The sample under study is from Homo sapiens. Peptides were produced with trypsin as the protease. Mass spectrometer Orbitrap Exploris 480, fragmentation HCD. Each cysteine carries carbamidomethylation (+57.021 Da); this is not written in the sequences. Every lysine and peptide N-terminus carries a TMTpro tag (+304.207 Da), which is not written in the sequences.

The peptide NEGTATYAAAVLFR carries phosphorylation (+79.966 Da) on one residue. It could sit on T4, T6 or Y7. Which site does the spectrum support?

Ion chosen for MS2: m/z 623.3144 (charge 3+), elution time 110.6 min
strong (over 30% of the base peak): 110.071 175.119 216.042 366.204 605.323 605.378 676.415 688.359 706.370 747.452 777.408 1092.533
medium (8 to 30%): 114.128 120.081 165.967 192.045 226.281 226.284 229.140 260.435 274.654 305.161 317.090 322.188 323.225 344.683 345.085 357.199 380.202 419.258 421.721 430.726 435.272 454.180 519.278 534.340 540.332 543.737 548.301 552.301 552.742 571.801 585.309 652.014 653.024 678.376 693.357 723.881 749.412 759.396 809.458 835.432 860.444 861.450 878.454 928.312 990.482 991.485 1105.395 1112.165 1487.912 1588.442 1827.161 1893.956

The peptide is NEGTATY(ph)AAAVLFR; the site is Y7. Modification at Y7 explains b6+ at 878.454 and y8+ at 990.482; modification at T6 does not. b4+ at 706.370, b5+ at 777.408 and y8+ at 990.482 can be explained by Y7 but not by T4.

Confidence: very high, 99%
Labelled peaks: 175.119 y1+, 322.188 y2+, 435.272 y3+, 534.340 y4+, 605.378 y5+, 676.415 y6+, 747.452 y7+, 990.482 y8+, 419.258 b1+, 548.301 b2+, 605.323 b3+, 706.370 b4+, 777.408 b5+, 878.454 b6+, 305.161 y2-NH3+, 688.359 b4-H2O+, 759.396 b5-H2O+, 860.444 b6-H2O+, 678.376 a4+, 749.412 a5+, 317.090 TY(ph)-CO internal, 345.085 TY(ph) internal, 120.081 imm(F), 216.042 imm(Y(ph)), 861.450 b6-H2O+ isotope